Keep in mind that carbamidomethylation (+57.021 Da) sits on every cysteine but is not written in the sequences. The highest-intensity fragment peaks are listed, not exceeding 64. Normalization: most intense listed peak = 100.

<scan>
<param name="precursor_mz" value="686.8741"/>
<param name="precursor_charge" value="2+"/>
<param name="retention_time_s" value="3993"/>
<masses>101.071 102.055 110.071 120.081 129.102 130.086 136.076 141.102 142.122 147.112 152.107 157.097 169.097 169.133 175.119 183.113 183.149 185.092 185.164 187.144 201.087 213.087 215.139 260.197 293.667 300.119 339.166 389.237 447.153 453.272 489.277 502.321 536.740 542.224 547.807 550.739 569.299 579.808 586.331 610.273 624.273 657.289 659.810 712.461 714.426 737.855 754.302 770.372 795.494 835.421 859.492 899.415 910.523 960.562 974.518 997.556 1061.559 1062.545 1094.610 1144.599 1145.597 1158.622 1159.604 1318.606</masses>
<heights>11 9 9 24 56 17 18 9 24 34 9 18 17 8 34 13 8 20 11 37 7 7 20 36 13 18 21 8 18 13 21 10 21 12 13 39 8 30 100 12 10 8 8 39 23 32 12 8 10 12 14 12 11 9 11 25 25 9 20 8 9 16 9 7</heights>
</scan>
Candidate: LTPSDM(+15.99)PLLELK
Confidence: 0.99
Alternative assignments: none in contention
Calculated mass: 1371.7320 Da | Precursor mass error: +1.2 ppm | Cleavages seen: 9 of 11 | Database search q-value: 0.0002 | Observed mass: 1371.734 Da
What each peak is:
147.112 y1
260.197 y2
389.237 y3
502.321 y4
712.461 y6
859.492 y7
974.518 y8
1061.559 y9
1158.622 y10
579.808 y10²⁺
215.139 b2
129.102 y1-H2O
130.086 y1-NH3
795.494 y7-CH4SO
910.523 y8-CH4SO
997.556 y9-CH4SO
1094.610 y10-CH4SO
547.807 y10-CH4SO²⁺
187.144 a2
300.119 int. PSD
447.153 int. PSDM(+15.99)
453.272 int. PLLE
657.289 int. PSDM(+15.99)PL
102.055 immonium E

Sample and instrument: This one is from Homo sapiens. Peptides were generated by digestion with trypsin. Run on Q Exactive HF, fragmented with HCD.